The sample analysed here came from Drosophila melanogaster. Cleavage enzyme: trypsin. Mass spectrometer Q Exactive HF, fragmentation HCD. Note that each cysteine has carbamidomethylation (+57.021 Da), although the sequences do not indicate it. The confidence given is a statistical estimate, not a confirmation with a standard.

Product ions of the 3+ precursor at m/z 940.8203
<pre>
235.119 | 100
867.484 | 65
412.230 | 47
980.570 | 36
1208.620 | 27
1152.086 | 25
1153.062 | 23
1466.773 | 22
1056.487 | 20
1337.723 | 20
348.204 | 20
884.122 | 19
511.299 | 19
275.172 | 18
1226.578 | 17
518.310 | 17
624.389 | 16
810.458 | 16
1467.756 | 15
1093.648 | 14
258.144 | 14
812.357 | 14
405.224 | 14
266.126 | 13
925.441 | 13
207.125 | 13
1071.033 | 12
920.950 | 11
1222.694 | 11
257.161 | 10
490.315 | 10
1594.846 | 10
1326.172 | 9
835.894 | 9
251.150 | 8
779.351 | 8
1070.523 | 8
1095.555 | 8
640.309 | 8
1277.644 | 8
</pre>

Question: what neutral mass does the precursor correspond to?
The neutral mass is 2819.439 Da, from (m/z − 1.00728) × 3.

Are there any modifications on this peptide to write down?
None.

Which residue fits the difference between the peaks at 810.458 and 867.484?
The gap is 57.026, which matches glycine (G), residue mass 57.021.

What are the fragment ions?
{"int PH-CO": 207.125, "int PH": 235.119, "int HI": 251.150, "y2-H2O": 257.161, "y2-NH3": 258.144, "int HQ": 266.126, "y2": 275.172, "int IPH": 348.204, "b4": 405.224, "y3": 412.230, "a5": 490.315, "y4": 511.299, "b5": 518.310, "y5": 624.389, "int PHIYE": 640.309, "y6": 810.458, "y7": 867.484, "y22 3+": 884.122, "b16 2+": 920.950, "y8": 980.570, "y18 2+": 1070.523, "y18 2+ M+1": 1071.033, "y9": 1093.648, "b10": 1095.555, "y19 2+": 1152.086, "y20 2+": 1208.620, "y10": 1222.694, "b11": 1226.578, "y11": 1337.723, "y12": 1466.773, "y13": 1594.846}

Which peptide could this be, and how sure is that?
GIPHIYEGDLMKEDELLGWLVHQK (near certain, 98%)